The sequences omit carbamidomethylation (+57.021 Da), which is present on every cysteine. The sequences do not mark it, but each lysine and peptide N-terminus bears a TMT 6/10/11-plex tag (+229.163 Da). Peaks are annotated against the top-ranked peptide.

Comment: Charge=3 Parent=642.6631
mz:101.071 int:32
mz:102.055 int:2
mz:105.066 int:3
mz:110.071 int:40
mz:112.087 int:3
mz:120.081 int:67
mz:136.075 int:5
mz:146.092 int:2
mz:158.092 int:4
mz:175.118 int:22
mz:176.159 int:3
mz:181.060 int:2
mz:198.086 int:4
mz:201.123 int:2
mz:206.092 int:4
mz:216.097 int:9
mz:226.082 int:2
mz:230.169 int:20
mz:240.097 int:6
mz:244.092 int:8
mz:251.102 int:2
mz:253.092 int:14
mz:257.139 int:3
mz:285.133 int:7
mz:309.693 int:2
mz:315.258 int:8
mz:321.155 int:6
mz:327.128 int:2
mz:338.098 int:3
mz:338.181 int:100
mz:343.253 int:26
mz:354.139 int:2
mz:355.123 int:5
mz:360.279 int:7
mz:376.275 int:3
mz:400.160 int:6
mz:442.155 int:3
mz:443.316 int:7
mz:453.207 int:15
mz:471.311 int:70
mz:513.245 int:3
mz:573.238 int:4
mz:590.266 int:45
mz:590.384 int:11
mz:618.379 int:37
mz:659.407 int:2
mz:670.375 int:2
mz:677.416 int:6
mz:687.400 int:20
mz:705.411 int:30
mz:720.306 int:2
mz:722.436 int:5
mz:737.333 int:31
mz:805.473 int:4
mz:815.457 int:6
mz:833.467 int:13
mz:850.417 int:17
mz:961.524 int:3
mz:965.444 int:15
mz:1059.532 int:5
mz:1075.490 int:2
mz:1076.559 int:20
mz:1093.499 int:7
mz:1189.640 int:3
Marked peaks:
- Q immonium, 101.071
- H immonium, 110.071
- R-NH3 immonium, 112.087
- F immonium, 120.081
- Y immonium, 136.075
- y1-NH3, 158.092
- y1, 175.118
- int. SQ-H2O, 198.086
- int. SQ, 216.097
- tag ion, 230.169
- int. QD, 244.092
- int. HD, 253.092
- int. FH-CO, 257.139
- int. FH, 285.133
- a1, 315.258
- y2-NH3, 321.155
- y2, 338.181
- b1, 343.253
- int. FHD, 400.160
- a2, 443.316
- y3, 453.207
- b2, 471.311
- int. DLFH, 513.245
- y4-NH3, 573.238
- y4, 590.266
- a3, 590.384
- b3, 618.379
- a4, 677.416
- b4-H2O, 687.400
- b4, 705.411
- y5-NH3, 720.306
- y5, 737.333
- a5, 805.473
- b5-H2O, 815.457
- b5, 833.467
- y6, 850.417
- b6, 961.524
- y7, 965.444
- b7-NH3, 1059.532
- y8-H2O, 1075.490
- b7, 1076.559
- y8, 1093.499
- b8, 1189.640
Best hit: IQFSQQDLFHDYR
Probability: 99%
Runners-up: -
Precursor mass error: +2.1 ppm | Cleavages seen: 12 of 12 | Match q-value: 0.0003 | Protein match: F5/8 type C domain-containing protein (NEMVEDRAFT_v1g105429, A7S5M9) | Observed mass: 1924.967 Da

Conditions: The biological material was derived from Nematostella vectensis. Experimental condition: material: decellularized mesoglea (extracellular matrix). The sample was digested using trypsin. The instrument was Q Exactive.